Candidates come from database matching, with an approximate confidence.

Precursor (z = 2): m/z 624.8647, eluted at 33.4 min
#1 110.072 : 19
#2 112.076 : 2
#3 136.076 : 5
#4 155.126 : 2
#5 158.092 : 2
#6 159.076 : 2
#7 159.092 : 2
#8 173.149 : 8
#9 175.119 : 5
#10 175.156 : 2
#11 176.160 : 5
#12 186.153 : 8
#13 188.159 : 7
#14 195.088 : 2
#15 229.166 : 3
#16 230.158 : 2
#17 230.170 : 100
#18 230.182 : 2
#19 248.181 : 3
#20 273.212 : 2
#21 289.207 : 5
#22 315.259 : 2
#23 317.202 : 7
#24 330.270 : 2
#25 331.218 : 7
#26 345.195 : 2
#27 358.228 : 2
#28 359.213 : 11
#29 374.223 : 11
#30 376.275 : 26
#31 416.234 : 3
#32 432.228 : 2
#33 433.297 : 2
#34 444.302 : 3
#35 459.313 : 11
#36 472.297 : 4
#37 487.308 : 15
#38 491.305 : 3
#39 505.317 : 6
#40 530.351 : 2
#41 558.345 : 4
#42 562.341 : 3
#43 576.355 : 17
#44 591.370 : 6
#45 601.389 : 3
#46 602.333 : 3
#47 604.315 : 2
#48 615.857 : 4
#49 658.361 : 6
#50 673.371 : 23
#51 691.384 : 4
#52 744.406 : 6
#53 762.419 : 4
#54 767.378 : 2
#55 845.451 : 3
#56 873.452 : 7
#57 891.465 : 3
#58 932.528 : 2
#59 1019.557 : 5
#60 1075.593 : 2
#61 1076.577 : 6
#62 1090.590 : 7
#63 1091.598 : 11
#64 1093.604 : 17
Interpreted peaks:
- y1 +K(+229.16), 376.275
- y2 +E, 505.317
- y3 +A, 576.355
- y4 +D, 691.384
- y5 +A, 762.419
- y7 +GL, 932.528
- b1 +(+229.16)-S, 317.202
- b2 +G, 374.223
- b3 +L, 487.308
- b4 +A, 558.345
- b5 +D, 673.371
- b6 +A, 744.406
- b7 +E, 873.452
- a1, 289.207
- a3, 459.313
- a4, 530.351
- a7, 845.451
- prec-H2O++, 615.857
- whole tag, 230.170
Plausible peptides:
#1 (+229.16)-SGLADAEK(+229.16), 0.99
Theoretical neutral mass: 1247.7127 Da
Precursor error: +1.7 ppm
Cleavages seen: 7 of 7
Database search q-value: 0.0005
Source protein: Hsp70-Hsp90 organizing protein 2 (KIW84_025240, A0A9D4YIN8)
Protein positions: 108-115
Taxon: Pisum sativum
Order not shown by the fragments: none

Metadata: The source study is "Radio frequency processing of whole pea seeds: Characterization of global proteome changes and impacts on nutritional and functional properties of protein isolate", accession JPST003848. Species: Lathyrus oleraceus subsp. oleraceus. Experimental condition: material: seed protein isolate. Proteins were cut into peptides with trypsin. Instrument: Q Exactive; fragmentation: HCD.